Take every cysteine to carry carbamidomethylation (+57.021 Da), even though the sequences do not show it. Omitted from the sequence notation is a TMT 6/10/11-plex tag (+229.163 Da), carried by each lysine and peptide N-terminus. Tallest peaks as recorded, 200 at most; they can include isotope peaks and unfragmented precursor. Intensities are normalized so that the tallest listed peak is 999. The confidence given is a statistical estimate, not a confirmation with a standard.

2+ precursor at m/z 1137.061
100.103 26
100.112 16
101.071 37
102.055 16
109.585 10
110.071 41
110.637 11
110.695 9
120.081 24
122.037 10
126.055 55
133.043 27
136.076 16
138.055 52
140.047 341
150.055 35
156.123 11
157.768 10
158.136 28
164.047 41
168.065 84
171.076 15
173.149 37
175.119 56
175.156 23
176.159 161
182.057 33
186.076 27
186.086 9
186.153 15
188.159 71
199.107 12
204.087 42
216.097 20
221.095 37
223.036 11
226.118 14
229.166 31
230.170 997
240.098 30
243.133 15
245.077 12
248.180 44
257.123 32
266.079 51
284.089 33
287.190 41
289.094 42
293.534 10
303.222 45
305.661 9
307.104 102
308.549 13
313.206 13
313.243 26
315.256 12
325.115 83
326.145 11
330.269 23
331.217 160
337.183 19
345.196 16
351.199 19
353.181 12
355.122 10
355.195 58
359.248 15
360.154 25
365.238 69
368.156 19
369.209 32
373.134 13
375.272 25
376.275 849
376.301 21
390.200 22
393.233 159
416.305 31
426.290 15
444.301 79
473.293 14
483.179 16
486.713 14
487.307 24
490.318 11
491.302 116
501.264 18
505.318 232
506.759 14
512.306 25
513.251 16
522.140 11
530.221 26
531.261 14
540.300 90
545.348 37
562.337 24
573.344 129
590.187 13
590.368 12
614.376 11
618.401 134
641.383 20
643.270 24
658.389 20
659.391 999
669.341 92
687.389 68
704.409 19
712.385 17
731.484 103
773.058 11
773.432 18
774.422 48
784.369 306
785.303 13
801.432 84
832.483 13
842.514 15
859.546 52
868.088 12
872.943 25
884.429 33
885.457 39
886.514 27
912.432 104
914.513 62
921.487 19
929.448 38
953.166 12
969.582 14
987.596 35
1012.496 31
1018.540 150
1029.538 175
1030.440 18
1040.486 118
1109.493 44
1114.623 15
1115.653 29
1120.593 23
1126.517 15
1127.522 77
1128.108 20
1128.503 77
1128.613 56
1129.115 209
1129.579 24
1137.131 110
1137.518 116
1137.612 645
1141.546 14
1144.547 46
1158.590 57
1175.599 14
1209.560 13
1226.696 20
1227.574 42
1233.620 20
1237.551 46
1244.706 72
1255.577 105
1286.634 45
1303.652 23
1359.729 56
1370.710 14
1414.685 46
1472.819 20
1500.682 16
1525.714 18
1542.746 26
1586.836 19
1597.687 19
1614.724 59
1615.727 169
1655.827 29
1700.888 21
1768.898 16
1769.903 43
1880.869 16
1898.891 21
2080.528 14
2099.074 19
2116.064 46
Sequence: YFEDQQSQPFDPADK
How sure: 99%
Chemical formula: C97[13C]8H151N21[15N]2O33
Share of listed intensity explained: 43%
Bonds covered: 14 of 14
Protein: Steroid 21-hydroxylase (NEMVEDRAFT_v1g204234, A7RYZ5)
Order taken from the database: none
Fragment annotation:
  659.391 y(4)+
  230.170 cleaved tag
  376.275 y(1)+
  784.369 b(4)+
  393.233 b(1)+
  1018.540 y(7)+
  1040.486 b(6)+
  491.302 y(2)+
  1255.577 b(8)+
  912.432 b(5)+
  669.341 b(3)+
  540.300 b(2)+
  1127.522 b(7)+
  365.238 a(1)+
  1614.724 b(11)+
  774.422 y(5)+
  1227.574 a(8)+
  101.071 Q immonium
  884.429 a(5)+
  1012.496 a(6)+
  512.306 a(2)+
  360.154 internal PFD
  120.081 F immonium
  643.270 internal PFDPAD
  562.337 y(3)+
  1129.579 y(8)-NH3+
  641.383 y(4)-H2O+
  1233.620 y(9)+
  921.487 y(6)+
  1597.687 b(11)-NH3+
  501.264 y(7)-NH3++
  136.076 Y immonium
  102.055 E immonium
  1880.869 y(14)+
  359.248 y(1)-NH3+
  473.293 y(2)-H2O+
  373.134 internal EDQ
  355.122 internal EDQ-H2O

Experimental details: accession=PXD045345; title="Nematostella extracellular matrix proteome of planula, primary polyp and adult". The sample analysed here came from Nematostella vectensis. The sample: material: decellularized mesoglea (extracellular matrix). The enzyme used for digestion was trypsin. Analysis was carried out on Q Exactive.